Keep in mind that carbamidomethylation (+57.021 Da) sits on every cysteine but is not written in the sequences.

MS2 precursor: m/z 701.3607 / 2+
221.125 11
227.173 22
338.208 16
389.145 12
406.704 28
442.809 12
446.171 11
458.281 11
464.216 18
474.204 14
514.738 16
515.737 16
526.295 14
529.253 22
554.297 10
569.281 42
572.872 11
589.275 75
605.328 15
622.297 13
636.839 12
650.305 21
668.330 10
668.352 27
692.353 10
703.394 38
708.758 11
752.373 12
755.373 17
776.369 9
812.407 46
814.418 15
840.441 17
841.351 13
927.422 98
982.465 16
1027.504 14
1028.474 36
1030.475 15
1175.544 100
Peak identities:
y5: 569.281
y6 +V: 668.352
y7 +S: 755.373
y8 +G: 812.407
y8^2: 406.704
y9 +N[Deamidated]: 927.422
y9^2: 464.216
y10 +T: 1028.474
y10^2: 514.738
y11 +F: 1175.544
b2 +LI: 227.173
b10: 1027.504
parent-18^2: 692.353
Likeliest peptide: LIFTN[Deamidated]GSVGHAER
Confidence in the match: confident
Other contenders: -
Theoretical neutral mass: 1400.7048 Da; Matched intensity: 51%; Cleavages seen: 8 of 12; Protein match: Pyrimidine 5'-nucleotidase family protein (CCNA_00284, A0A0H3C5K2)

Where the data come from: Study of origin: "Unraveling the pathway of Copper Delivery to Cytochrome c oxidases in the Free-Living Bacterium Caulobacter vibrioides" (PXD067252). Sample source (organism): Caulobacter vibrioides NA1000. Recorded for this sample: strain: NA1000; material: whole cells. Digestion was done with trypsin. Spectra were acquired on timsTOF Pro.